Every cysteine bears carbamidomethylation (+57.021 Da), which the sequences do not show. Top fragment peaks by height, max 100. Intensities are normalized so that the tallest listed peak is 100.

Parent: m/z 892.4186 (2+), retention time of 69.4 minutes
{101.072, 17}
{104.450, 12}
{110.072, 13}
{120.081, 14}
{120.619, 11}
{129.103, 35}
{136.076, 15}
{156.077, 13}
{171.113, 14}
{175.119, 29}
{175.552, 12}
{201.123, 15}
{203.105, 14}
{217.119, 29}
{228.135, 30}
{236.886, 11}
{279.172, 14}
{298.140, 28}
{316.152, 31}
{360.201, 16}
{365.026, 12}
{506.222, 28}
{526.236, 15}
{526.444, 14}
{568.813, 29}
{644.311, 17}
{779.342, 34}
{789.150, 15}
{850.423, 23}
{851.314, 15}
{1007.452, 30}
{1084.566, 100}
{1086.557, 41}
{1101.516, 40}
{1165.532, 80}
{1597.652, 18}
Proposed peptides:
- ISDFGVSADLANSM[Oxidation]GQR | 0.90
PTMs: oxidation on M14; Formula: C73H118N22O28S; Matched intensity: 35%
Fragment ions: 101.072 imm. Q | 120.081 imm. F | 175.119 y1 | 201.123 b2 | 298.140 b3-H2O | 316.152 b3 | 360.201 y3 | 644.311 y6-CH4SO | 779.342 y7 | 1007.452 y9 | 1165.532 y11

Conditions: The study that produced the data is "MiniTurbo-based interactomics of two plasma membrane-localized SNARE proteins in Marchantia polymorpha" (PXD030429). The origin of the sample is Marchantia polymorpha. Protein digestion was performed with trypsin. Fragment spectra were generated by HCD and measured on Q Exactive.